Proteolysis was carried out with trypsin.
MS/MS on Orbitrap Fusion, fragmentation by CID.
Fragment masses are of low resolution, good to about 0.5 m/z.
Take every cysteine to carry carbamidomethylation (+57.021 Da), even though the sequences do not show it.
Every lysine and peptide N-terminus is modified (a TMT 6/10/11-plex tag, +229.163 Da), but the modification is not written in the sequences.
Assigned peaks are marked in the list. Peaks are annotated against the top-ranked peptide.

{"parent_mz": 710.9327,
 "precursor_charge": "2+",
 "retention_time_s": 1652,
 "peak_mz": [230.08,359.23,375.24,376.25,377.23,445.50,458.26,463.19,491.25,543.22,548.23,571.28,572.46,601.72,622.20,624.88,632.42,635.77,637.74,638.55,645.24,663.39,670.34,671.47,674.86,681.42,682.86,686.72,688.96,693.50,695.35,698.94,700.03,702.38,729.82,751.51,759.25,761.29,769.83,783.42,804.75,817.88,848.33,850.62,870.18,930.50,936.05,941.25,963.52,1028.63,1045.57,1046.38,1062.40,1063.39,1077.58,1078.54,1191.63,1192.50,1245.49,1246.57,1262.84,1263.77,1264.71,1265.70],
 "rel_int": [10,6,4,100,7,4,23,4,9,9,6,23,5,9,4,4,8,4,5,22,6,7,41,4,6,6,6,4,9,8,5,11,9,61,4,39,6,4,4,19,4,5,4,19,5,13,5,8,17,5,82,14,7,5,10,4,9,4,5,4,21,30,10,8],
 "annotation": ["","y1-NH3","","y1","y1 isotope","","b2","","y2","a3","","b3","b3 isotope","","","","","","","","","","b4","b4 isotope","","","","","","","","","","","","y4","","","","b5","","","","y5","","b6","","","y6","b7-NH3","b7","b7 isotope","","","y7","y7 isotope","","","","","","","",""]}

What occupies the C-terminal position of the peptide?
Lysine, symbol K.

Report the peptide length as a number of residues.
A total of 8 residues.

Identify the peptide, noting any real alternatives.
NNLVLFDK [99%]